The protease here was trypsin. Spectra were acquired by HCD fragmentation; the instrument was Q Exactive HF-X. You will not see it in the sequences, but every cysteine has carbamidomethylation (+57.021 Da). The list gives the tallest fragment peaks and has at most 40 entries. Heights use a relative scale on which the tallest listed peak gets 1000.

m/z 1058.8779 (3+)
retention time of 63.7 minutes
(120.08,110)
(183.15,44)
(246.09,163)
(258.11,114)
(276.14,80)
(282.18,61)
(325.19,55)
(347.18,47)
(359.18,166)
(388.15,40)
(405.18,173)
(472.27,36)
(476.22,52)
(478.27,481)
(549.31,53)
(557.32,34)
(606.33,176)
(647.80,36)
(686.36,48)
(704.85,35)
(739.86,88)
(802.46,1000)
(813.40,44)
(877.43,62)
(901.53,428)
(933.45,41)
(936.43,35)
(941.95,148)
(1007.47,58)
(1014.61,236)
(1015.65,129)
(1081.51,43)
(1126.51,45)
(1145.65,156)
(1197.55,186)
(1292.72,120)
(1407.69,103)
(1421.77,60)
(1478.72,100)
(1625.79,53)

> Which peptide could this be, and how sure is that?
MNIINGGSHSDAPIAFQEFMIVPVGAPSFK
ID confidence: almost certain, 99%

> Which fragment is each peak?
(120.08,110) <immonium F>
(183.15,44) <unassigned>
(246.09,163) <b2>
(258.11,114) <internal-QE>
(276.14,80) <internal-FQ>
(282.18,61) <internal-API>
(325.19,55) <internal-PVGA>
(347.18,47) <internal-AFQ>
(359.18,166) <b3>
(388.15,40) <unassigned>
(405.18,173) <internal-FQE>
(472.27,36) <b4>
(476.22,52) <internal-AFQE>
(478.27,481) <y4>
(549.31,53) <y5>
(557.32,34) <internal-PIAFQ>
(606.33,176) <y6>
(647.80,36) <b13++>
(686.36,48) <internal-PIAFQE>
(704.85,35) <unassigned>
(739.86,88) <b15++>
(802.46,1000) <y8>
(813.40,44) <b16++>
(877.43,62) <b17++>
(901.53,428) <y9>
(933.45,41) <b18-NH3++>
(936.43,35) <unassigned>
(941.95,148) <b18++>
(1007.47,58) <unassigned>
(1014.61,236) <y10>
(1015.65,129) <unassigned>
(1081.51,43) <unassigned>
(1126.51,45) <b11>
(1145.65,156) <y11>
(1197.55,186) <b12>
(1292.72,120) <y12>
(1407.69,103) <b14>
(1421.77,60) <y13>
(1478.72,100) <b15>
(1625.79,53) <b16>

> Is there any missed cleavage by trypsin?
None.

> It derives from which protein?
Enolase (eno, A0AAW9JYH5, Carnobacterium maltaromaticum), residues 147 to 176.

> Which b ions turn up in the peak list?
b2, b3, b4, b11, b12, b13, b14, b15, b16, b17 and b18.